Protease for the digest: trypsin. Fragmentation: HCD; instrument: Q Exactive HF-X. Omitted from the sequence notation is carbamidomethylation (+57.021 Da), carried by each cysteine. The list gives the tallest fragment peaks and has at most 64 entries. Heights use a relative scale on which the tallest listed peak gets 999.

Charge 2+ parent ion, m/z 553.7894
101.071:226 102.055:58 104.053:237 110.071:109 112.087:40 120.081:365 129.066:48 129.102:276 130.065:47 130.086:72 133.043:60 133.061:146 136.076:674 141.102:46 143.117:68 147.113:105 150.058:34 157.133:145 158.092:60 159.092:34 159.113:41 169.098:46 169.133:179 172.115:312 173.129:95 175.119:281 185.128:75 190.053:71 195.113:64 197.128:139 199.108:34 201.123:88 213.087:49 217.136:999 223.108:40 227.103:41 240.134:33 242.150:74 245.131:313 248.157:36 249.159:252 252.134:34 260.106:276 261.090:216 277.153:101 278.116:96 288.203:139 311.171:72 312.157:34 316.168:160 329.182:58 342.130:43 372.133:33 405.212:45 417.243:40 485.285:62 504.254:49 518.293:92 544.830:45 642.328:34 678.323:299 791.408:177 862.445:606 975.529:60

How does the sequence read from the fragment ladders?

Precursor neutral mass is 1105.564 Da (m/z 553.7894, charge state 2+).

y series read C-terminus first; origin at water plus a proton (19.018):
y1 175.119: +156.101 = R
y2 288.203: +113.084 = L/I
y3 417.243: +129.040 = E
y4 518.293: +101.050 = T
y5 678.323: +160.030 = C(+57.02)
y6 791.408: +113.085 = L/I
y7 862.445: +71.037 = A
y8 975.529: +113.084 = L/I
End of the y ladder to MH+: 131.04 = M

b series, N-terminal end first, starting from the mass of a proton (1.007):
b2 245.131: +244.124 = a gap that fits F + P, or L/I + M (order open)
b3 316.168: +71.037 = A

The peptide comes out as MIAICTELR, calculated mass 1105.562 Da. The mass differences alone cannot distinguish L from I.

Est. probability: 99%
Explained peaks:
- 175.119: y1
- 288.203: y2
- 417.243: y3
- 518.293: y4
- 678.323: y5
- 791.408: y6
- 862.445: y7
- 975.529: y8
- 245.131: b2
- 316.168: b3
- 158.092: y1-NH3
- 217.136: a2
- 102.055: Imm-E
- 104.053: Imm-M
- 112.087: Imm-R-NH3
- 133.043: Imm-C(cam)